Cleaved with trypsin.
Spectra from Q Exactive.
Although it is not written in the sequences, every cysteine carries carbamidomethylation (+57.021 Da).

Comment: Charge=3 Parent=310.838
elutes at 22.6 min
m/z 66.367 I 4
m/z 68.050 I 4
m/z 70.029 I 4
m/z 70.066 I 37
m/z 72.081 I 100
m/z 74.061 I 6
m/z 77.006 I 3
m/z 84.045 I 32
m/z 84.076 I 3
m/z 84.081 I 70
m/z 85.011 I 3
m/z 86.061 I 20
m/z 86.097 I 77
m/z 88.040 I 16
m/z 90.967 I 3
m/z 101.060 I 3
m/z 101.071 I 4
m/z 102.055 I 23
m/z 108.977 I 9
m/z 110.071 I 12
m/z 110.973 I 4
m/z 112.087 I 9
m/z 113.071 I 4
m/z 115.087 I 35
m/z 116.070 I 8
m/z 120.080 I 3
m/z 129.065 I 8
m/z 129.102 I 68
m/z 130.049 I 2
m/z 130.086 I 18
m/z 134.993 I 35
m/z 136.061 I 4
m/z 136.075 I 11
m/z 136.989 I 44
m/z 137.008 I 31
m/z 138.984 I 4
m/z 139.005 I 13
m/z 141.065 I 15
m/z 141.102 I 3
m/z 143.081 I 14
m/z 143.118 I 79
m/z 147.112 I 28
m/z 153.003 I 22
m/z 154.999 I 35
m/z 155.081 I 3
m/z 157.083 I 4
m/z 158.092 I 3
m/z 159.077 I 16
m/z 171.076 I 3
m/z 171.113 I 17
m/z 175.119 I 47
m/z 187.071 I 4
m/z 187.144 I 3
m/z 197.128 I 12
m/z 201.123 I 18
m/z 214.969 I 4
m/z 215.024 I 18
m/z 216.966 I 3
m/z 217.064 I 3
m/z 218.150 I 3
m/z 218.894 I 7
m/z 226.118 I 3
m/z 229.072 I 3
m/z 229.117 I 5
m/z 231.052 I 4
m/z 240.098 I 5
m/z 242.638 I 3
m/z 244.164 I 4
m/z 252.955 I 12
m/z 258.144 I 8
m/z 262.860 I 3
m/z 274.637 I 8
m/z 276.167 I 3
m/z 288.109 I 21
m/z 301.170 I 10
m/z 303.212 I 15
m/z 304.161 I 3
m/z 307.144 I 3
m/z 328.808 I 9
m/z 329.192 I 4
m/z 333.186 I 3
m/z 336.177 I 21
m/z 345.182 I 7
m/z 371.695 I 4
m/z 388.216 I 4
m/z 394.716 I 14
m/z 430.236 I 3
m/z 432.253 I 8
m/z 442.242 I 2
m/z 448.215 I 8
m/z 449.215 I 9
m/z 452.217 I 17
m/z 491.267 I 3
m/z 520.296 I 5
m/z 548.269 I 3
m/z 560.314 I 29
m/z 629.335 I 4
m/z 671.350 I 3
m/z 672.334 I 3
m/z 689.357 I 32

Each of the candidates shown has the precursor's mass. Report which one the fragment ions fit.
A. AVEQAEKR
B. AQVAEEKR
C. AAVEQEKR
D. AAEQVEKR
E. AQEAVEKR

C, namely AAVEQEKR. Count of matched b and y ions: 5 for A, 4 for B, 9 for C, 6 for D and 4 for E.

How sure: almost certain, 99%
Peak annotations: 72.081 -> imm(V), 84.045 -> imm(E-H2O), 84.081 -> imm(K-NH3), 101.071 -> imm(Q), 102.055 -> imm(E), 112.087 -> imm(R-NH3), 115.087 -> a2, 143.081 -> b2, 158.092 -> y1-NH3, 175.119 -> y1, 303.212 -> y2, 336.177 -> y5-H2O++, 345.182 -> y5++, 394.716 -> y6++, 430.236 -> y7++, 432.253 -> y3, 560.314 -> y4, 671.350 -> y5-H2O, 672.334 -> y5-NH3, 689.357 -> y5